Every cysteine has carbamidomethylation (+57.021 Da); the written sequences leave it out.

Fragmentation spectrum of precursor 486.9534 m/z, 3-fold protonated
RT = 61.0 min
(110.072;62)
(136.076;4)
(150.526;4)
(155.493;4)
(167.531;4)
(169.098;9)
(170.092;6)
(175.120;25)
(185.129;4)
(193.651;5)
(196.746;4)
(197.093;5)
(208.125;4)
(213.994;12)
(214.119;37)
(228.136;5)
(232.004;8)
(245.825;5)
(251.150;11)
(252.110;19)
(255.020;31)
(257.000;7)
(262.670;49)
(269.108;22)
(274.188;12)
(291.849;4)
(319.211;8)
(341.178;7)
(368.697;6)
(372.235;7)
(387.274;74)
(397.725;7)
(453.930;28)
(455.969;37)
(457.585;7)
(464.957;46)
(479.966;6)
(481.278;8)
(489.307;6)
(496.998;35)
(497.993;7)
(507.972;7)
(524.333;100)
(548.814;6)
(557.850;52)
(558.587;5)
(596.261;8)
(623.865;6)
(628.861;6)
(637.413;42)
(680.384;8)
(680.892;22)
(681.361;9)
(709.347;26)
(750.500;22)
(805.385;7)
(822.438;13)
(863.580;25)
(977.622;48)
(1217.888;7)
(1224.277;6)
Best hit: VNMHNLLIHLVR
Estimated confidence: very strong, 99%
Formula: C65H111N21O15S; Calculated monoisotopic mass: 1457.8289 Da; Precursor mass error: +6.5 ppm; From protein: Coiled-coil domain-containing protein 183 (CCDC183, Q5T5S1); Taxon: Homo sapiens; Measured neutral mass: 1457.838 Da; Order taken from the database: none
Peak labels: 524.333 y4 | 387.274 y3 | 110.072 imm. H | 557.850 y9^2 | 262.670 y4^2 | 977.622 y8 | 637.413 y5 | 214.119 b2 | 453.930 y11^3 | 709.347 b6 | 175.120 y1 | 863.580 y7 | 750.500 y6 | 269.108 int(MH) | 252.110 int(HN) | 822.438 b7 | 274.188 y2 | 251.150 int(IH) | 481.278 precursor-NH3^3 | 680.384 y11^2 | 319.211 y5^2 | 596.261 b5 | 372.235 y9^3 | 489.307 y8^2 | 228.136 int(NL) | 197.093 b2-NH3

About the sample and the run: The sample comes from Homo sapiens. Proteins were subjected to digestion with trypsin. Fragmentation mode: HCD.